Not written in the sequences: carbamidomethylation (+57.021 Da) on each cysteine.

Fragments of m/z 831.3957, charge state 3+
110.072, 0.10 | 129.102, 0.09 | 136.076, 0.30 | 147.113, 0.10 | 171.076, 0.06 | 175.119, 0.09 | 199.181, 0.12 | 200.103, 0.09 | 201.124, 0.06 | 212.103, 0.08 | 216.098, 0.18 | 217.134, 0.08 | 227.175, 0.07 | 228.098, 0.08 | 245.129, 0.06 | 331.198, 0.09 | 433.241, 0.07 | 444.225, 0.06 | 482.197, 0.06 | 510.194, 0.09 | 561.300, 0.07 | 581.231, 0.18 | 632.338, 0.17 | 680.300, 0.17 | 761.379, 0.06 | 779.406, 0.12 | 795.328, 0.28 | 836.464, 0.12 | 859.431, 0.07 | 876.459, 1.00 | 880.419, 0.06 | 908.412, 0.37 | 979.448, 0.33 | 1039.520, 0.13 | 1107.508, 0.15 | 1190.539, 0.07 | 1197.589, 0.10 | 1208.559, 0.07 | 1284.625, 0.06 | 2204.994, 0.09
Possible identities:
  ADDAHAVDLAQTSGTYPFAQNTAK | 99%
Elemental formula: C107H162N30O39
Error: +1.5 ppm
Cleavages seen: 16 of 23
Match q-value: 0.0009
Peak labels: 147.113 (y1 +K) | 433.241 (y4 +NTA) | 561.300 (y5 +Q) | 632.338 (y6 +A) | 779.406 (y7 +F) | 876.459 (y8 +P) | 1039.520 (y9 +Y) | 1197.589 (y11 +GT) | 1284.625 (y12 +S) | 510.194 (b5) | 581.231 (b6 +A) | 680.300 (b7 +V) | 795.328 (b8 +D) | 908.412 (b9 +L) | 979.448 (b10 +A) | 1107.508 (b11 +Q) | 1208.559 (b12 +T) | 129.102 (y1-H2O) | 201.124 (y2-NH3) | 859.431 (y8-NH3) | 1190.539 (b12-H2O) | 482.197 (a5) | 880.419 (a9) | 200.103 (AQ internal) | 216.098 (NT internal) | 217.134 (PF-CO internal) | 245.129 (PF internal) | 444.225 (PFAQ internal) | 110.072 (immonium H) | 136.076 (immonium Y)

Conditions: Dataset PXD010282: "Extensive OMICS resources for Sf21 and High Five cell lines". Species in the dataset: Spodoptera frugiperda and Trichoplusia ni. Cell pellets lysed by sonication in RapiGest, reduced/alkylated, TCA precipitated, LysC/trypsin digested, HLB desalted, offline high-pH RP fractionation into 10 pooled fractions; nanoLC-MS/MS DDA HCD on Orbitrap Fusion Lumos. Sample details: strain: Sf21; material: cells; extract: tryptic peptides, high pH reversed-phase prefractionated; method: MaxQuant Andromeda peak list, HCD FTMS. Proteolysis was carried out with trypsin. Fragment peaks have been charge-reduced to 1+ wherever their charge could be determined.